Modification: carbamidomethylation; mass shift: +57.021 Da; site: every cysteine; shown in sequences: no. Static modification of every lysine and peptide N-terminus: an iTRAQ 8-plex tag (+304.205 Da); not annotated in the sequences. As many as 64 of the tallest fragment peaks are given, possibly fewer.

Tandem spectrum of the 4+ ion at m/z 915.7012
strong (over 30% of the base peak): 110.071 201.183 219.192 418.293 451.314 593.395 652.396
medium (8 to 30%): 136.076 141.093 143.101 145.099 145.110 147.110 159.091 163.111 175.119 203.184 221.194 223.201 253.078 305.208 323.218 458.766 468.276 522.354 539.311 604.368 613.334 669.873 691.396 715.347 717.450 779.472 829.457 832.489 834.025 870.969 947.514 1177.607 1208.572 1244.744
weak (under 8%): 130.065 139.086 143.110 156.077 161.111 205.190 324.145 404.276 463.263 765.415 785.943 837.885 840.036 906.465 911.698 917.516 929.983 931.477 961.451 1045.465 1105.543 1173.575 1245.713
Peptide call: LWLDDTEHDMNQGDDHGFSLLHWAAK (99%)
Mass error: +0.9 ppm | Bond coverage: 16 of 25 | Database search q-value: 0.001
Annotated peaks: {"110.071": "immonium H", "159.091": "immonium W", "324.145": "int(HW)", "418.293": "b1", "451.314": "y1", "458.766": "y5^2", "522.354": "y2", "593.395": "y3", "604.368": "b2", "715.347": "b9^2", "717.450": "b3", "779.472": "y4", "785.943": "y11^2", "832.489": "b4", "837.885": "b11^2", "840.036": "b19^3", "947.514": "b5", "1045.465": "b15^2", "1173.575": "y18^2", "1177.607": "b7"}

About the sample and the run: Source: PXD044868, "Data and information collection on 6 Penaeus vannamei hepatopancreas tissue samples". Source species: Penaeus vannamei. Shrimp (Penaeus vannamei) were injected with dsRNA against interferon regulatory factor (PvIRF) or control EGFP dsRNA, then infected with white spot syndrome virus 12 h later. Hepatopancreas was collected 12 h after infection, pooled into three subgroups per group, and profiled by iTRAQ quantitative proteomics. Conditions of this sample: material: hepatopancreas; treatment: white spot syndrome virus infection; time: 12 h post infection. Digest: trypsin. The instrument was Q Exactive HF.